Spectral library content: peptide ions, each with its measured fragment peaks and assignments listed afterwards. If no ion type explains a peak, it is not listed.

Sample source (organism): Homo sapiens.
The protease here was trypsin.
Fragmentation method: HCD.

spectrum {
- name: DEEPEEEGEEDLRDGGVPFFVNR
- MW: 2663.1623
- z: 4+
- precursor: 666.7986
# Peak m/z	RA	assignment
120.081	0.11	immonium F
175.120	0.07	y1
187.072	0.03	internal-EG
199.108	0.06	internal-EP-28
217.083	0.24	a2
217.134	0.42	internal-PF-28
227.103	0.13	internal-EP
241.082	0.06	internal-EE-18
245.077	0.34	b2
245.129	0.23	internal-PF
259.093	0.06	internal-EE
268.153	0.03	y4^2
272.136	0.04	y2-17
289.163	0.09	y2
338.135	0.03	internal-EEP-18
356.108	0.03	b3-18
356.146	0.13	internal-EEP
374.120	0.15	b3
388.231	0.28	y3
390.214	0.97	y6^2
392.198	0.05	internal-PFF
485.189	0.10	internal-EEPE
518.274	0.03	y4-17
535.300	1.00	y4
600.211	0.03	b5
671.256	0.03	internal-PEEEGE
682.369	0.43	y5
688.878	0.10	y12^2
729.254	0.03	b6
746.393	0.03	y13^2
764.363	0.15	y20^3
779.422	0.60	y6
810.913	0.03	y14^2
811.414	0.04	y14^2 iso1
884.848	0.03	b16-18^2
893.851	0.12	b16^2
903.945	0.05	y16^2
915.324	0.06	b8
943.384	0.10	b17^2
1032.991	0.03	y18^2
}
Certainty: 0.99

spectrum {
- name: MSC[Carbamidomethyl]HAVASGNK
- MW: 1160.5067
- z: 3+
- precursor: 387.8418
# Peak m/z	RA	assignment
104.053	0.73	immonium M
110.072	1.00	immonium H
129.103	0.38	y1-18
130.087	0.10	y1-17
131.082	0.06	y2^2
147.113	0.16	y1
159.077	0.05	internal-AS
191.085	0.07	a2
209.104	0.07	internal-HA
248.070	0.06	internal-SC[Carbamidomethyl]
261.156	0.06	y2
294.107	0.05	b5^2
298.097	0.06	internal-C[Carbamidomethyl]H
318.178	0.07	y3
385.129	0.12	internal-SC[Carbamidomethyl]H
392.209	0.41	y8^2
405.210	0.21	y4
456.167	0.14	internal-SC[Carbamidomethyl]HA
472.225	0.10	y9^2
476.247	0.36	y5
506.736	0.05	y10-18^2
515.741	0.58	y10^2
516.170	0.05	b4
575.316	0.21	y6
587.208	0.08	b5
646.353	0.31	y7
783.412	0.19	y8
}
Certainty: 0.99